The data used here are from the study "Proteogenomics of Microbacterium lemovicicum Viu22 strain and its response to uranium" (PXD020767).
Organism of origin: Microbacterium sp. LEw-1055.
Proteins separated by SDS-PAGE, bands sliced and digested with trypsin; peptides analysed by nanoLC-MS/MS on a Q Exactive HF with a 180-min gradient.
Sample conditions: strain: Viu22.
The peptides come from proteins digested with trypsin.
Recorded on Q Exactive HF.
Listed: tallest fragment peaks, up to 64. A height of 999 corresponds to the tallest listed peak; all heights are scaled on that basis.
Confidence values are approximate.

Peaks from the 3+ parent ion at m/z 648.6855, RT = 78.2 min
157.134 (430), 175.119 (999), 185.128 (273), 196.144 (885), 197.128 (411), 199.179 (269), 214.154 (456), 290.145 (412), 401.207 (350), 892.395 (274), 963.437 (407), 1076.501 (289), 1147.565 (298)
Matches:
1. QILISELALAEKTDEDR [0.90]
Modified residues: none; Molecular formula: C83H142N22O31; Precursor mass error: +7.0 ppm; Bond coverage: 6 of 16; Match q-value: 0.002; Neutral mass: 1943.035 Da; Stretches of unproven order: Q1-L7, E11-E15
Peak labels:
mz,ion
175.119,y1
290.145,y2
892.395,y7
963.437,y8
1076.501,y9
1147.565,y10
214.154,a2
157.134,internal LA-CO
185.128,internal LA